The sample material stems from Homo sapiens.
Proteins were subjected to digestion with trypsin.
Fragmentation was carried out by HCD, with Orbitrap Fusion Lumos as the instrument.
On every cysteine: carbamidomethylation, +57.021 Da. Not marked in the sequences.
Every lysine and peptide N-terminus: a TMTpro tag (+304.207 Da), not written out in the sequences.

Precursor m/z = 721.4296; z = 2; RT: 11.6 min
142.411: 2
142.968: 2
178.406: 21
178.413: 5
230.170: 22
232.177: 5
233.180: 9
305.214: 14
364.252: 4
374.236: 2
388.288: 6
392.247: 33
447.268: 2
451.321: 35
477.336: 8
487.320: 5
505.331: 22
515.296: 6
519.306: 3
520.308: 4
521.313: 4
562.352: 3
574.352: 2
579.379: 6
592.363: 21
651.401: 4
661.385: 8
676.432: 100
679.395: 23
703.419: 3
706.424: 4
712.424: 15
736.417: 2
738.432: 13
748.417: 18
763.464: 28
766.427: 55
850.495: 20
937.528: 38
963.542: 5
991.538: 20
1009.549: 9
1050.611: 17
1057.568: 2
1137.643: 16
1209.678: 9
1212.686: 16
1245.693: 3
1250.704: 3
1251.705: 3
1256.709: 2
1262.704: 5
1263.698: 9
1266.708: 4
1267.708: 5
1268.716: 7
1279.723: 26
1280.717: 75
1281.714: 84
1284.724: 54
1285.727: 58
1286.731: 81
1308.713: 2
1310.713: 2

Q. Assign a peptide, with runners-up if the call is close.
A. SISSSPQK
Conf.: 99%

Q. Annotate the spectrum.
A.
  451.321 y1 +K
  579.379 y2 +Q
  676.432 y3 +P
  763.464 y4 +S
  850.495 y5 +S
  937.528 y6 +S
  1050.611 y7 +I
  392.247 b1 +S
  505.331 b2 +I
  592.363 b3 +S
  679.395 b4 +S
  766.427 b5 +S
  991.538 b7 +PQ
  562.352 y2-NH3
  487.320 b2-H2O
  574.352 b3-H2O
  661.385 b4-H2O
  748.417 b5-H2O
  364.252 a1
  477.336 a2
  651.401 a4
  738.432 a5
  963.542 a7
  712.424 p-H2O^2+
  305.214 cleaved tag

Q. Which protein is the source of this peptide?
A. Ubiquitin-associated protein 2-like (UBAP2L, Q14157), residues 605 to 612.

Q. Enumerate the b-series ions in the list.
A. b1, b2, b3, b4, b5 and b7.

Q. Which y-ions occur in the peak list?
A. y1, y2, y3, y4, y5, y6 and y7.

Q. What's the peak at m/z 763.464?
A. The peak at m/z 763.464 comes from y4, that is, the last 4 residues (SPQK), charge 1+.